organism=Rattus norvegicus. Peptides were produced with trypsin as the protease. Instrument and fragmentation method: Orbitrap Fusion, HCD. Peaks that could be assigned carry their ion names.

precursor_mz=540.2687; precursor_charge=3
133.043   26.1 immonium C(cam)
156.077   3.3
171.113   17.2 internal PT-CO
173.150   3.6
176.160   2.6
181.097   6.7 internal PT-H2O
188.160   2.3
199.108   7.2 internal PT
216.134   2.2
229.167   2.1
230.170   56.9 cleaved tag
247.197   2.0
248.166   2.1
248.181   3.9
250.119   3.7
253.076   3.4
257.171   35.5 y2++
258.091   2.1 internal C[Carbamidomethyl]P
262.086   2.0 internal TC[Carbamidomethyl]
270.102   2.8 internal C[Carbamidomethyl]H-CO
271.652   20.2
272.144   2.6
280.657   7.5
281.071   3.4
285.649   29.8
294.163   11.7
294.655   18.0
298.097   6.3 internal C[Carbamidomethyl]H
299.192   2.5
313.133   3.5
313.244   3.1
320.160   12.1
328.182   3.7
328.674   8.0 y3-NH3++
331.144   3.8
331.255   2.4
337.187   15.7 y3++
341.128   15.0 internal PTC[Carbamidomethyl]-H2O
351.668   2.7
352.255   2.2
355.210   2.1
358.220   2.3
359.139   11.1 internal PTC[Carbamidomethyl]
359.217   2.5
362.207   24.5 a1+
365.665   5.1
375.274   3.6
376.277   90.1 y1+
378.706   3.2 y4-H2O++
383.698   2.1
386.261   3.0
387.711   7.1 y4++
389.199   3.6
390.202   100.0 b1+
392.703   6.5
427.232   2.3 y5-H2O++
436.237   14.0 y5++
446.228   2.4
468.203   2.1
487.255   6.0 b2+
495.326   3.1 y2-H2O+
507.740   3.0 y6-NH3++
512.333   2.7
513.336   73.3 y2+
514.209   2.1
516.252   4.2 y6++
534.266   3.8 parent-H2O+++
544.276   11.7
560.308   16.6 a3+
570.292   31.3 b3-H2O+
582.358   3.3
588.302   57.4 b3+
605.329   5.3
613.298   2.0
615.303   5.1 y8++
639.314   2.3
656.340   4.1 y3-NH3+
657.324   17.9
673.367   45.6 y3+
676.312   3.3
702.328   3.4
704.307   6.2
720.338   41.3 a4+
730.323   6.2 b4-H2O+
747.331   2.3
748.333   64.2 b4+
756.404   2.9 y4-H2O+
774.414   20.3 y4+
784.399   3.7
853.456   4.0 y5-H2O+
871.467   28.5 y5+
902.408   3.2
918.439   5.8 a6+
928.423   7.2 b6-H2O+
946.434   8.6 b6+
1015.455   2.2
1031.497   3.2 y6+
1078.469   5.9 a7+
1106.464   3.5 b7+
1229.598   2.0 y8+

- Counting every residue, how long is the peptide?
  It contains 9 residues.

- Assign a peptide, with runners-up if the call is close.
  1. [TMT6plex]-C[Carbamidomethyl]PTC[Carbamidomethyl]PTC[Carbamidomethyl]HK[TMT6plex]: 99%

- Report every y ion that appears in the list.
  y1, y2, y3, y4, y5, y6 and y8.

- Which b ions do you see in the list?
  b1, b2, b3, b4, b6 and b7.

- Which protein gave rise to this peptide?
  Ig gamma-2B chain C region (Igh-1a, P20761), residues 106 to 114 (shared; other genes: 1).